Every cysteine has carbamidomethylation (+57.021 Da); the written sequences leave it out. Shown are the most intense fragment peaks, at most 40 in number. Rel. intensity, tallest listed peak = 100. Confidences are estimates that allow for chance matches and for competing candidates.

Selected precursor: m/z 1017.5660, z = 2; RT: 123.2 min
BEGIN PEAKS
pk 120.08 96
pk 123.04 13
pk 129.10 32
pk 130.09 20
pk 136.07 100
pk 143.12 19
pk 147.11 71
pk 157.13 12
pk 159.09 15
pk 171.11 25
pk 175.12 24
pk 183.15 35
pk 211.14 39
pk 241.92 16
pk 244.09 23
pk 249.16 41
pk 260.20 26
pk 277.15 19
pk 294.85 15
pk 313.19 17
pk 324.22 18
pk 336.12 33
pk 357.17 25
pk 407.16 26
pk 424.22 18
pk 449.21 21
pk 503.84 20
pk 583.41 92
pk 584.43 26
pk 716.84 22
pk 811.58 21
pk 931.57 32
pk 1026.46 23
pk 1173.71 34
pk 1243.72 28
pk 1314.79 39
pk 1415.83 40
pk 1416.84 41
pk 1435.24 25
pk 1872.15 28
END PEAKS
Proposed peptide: LYGDAVTAALQSNFPLLLK [0.99]
Theoretical neutral mass: 2033.1197 Da
Precursor error: -1.1 ppm
Matched intensity: 69%
Cleavages seen: 9 of 18
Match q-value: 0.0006
Protein: Cytochrome P450 20A1 (Cyp20a1, Q6P7D4)
Position in protein: 126-144
Protein's organism: Rattus norvegicus
Fragment matches:
BEGIN PEAKS
pk 120.08 96 "immonium F"
pk 123.04 13 "?"
pk 129.10 32 "y(1)-H2O"
pk 130.09 20 "y(1)-NH3"
pk 136.07 100 "immonium Y"
pk 143.12 19 "int AV-CO"
pk 147.11 71 "y(1)"
pk 157.13 12 "?"
pk 159.09 15 "?"
pk 171.11 25 "int AV"
pk 175.12 24 "?"
pk 183.15 35 "int PL-CO"
pk 211.14 39 "int PL"
pk 241.92 16 "?"
pk 244.09 23 "int GDA"
pk 249.16 41 "a(2)"
pk 260.20 26 "y(2)"
pk 277.15 19 "b(2)"
pk 294.85 15 "?"
pk 313.19 17 "int ALQ"
pk 324.22 18 "?"
pk 336.12 33 "?"
pk 357.17 25 "?"
pk 407.16 26 "int YGDA"
pk 424.22 18 "?"
pk 449.21 21 "b(4)"
pk 503.84 20 "?"
pk 583.41 92 "y(5)"
pk 584.43 26 "?"
pk 716.84 22 "?"
pk 811.58 21 "?"
pk 931.57 32 "y(8)"
pk 1026.46 23 "?"
pk 1173.71 34 "?"
pk 1243.72 28 "y(11)"
pk 1314.79 39 "y(12)"
pk 1415.83 40 "y(13)"
pk 1416.84 41 "y(13)+i"
pk 1435.24 25 "?"
pk 1872.15 28 "?"
END PEAKS

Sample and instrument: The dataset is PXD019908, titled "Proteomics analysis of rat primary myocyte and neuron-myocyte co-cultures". Sampled organism(s): Rattus norvegicus. Enzyme used for proteolysis: trypsin. Data were collected on Q Exactive.